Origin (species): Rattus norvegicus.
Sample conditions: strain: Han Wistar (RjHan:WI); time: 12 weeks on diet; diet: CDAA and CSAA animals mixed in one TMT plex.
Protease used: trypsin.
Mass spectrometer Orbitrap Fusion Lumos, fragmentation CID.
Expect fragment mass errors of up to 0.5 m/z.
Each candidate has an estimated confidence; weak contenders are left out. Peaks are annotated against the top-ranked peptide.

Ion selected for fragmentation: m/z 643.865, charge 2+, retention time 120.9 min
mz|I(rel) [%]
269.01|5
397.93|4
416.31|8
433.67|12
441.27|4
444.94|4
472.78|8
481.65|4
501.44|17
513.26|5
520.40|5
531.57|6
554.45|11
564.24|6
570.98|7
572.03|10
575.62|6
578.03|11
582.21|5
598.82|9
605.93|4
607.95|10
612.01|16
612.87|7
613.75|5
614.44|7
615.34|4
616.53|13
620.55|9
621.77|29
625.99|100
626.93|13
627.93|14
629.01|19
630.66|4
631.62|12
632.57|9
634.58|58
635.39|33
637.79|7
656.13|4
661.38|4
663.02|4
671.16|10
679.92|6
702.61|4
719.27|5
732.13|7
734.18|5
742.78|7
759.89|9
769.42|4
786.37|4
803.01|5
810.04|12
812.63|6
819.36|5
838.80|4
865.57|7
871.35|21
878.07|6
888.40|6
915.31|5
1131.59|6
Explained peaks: 634.58 = prec-H2O++; 871.35 = b7; 501.44 = b3; 616.53 = y6; 416.31 = y4; 614.44 = b4; 769.42 = y8-NH3; 615.34 = b4 M+1; 786.37 = y8
First choice: [TMT6plex]-AAELGAELGAR, 95%
Elemental formula: C52[13C]4H96N15[15N]O18
Calculated mass: 1285.7193 Da
Bond coverage: 4 of 10
Order taken from the database: A1-E3, A6-E7, L8-R11